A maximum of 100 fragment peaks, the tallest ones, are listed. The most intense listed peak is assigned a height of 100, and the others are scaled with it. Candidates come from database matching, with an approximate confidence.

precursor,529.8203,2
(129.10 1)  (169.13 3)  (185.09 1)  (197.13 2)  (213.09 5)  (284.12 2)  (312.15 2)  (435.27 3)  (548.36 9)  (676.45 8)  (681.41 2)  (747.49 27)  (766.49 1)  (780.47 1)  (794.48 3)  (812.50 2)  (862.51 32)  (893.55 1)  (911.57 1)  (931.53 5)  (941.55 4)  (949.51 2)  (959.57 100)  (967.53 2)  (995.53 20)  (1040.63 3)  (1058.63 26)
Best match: VPDAKIRIF
ID confidence: 99%
Lower-ranked matches: none
Modifications: none | Explained intensity: 85% | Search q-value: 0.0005 | Measured neutral mass: 1057.626 Da
Annotated peaks:
a_2	169.13
internal PD-CO	185.09
b_2	197.13
internal PD	213.09
internal PDA	284.12
b_3	312.15
y_3	435.27
y_4	548.36
y_5	676.45
internal PDAKIR	681.41
y_6	747.49
b_7	780.47
y_7	862.51
b_8	893.55
y_8-H2O	941.55
y_8	959.57
parent	1058.63

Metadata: Species sampled: Homo sapiens. These are peptides measured without any protease digest. Analysis was carried out on Q Exactive.